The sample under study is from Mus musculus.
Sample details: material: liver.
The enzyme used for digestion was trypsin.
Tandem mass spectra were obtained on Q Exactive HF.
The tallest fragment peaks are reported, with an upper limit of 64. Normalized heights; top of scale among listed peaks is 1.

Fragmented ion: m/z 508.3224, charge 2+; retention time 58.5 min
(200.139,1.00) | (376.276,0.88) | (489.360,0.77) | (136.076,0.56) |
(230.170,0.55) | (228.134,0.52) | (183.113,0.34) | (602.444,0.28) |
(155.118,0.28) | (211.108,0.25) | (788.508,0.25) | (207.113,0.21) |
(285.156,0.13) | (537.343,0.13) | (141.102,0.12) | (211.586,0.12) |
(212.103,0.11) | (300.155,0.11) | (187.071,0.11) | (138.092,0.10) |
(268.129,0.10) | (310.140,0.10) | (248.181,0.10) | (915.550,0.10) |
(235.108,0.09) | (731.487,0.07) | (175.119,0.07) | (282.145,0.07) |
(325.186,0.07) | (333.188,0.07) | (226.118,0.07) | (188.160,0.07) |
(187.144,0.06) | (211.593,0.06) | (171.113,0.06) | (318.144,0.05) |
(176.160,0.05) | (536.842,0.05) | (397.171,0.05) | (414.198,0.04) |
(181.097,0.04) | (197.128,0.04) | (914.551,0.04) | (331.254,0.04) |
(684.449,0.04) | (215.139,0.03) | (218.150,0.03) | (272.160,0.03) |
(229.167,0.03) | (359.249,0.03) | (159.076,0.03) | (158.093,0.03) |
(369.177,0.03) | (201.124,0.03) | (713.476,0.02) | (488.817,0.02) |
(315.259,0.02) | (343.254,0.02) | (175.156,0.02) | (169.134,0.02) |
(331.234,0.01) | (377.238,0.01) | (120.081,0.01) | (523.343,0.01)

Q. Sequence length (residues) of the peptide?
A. The peptide is 7 residues long.

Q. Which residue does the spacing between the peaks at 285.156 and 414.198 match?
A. The difference is 129.042, which corresponds to glutamate (E), residue mass 129.043.

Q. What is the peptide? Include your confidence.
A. NLGEILK[TMT6plex]
Reliability: very strong, 99%

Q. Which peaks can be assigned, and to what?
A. 376.276 y1+ +K[TMT6plex], 489.360 y2+ +L, 602.444 y3+ +I, 731.487 y4+ +E, 788.508 y5+ +G, 228.134 b2+ +NL, 285.156 b3+ +G, 414.198 b4+ +E, 359.249 y1-NH3+, 713.476 y4-H2O+, 211.108 b2-NH3+, 268.129 b3-NH3+, 397.171 b4-NH3+, 200.139 a2+, 159.076 internal GE-CO, 171.113 internal LG, 187.071 internal GE, 282.145 internal LGE-H2O, 300.155 internal LGE, 230.170 tag ion

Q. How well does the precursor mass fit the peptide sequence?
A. The calculated value is m/z 508.3211, and the resulting error is +2.6 ppm.

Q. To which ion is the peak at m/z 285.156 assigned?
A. Assignment for m/z 285.156: b3+, i.e. the first 3 residues (NLG), charge 1+.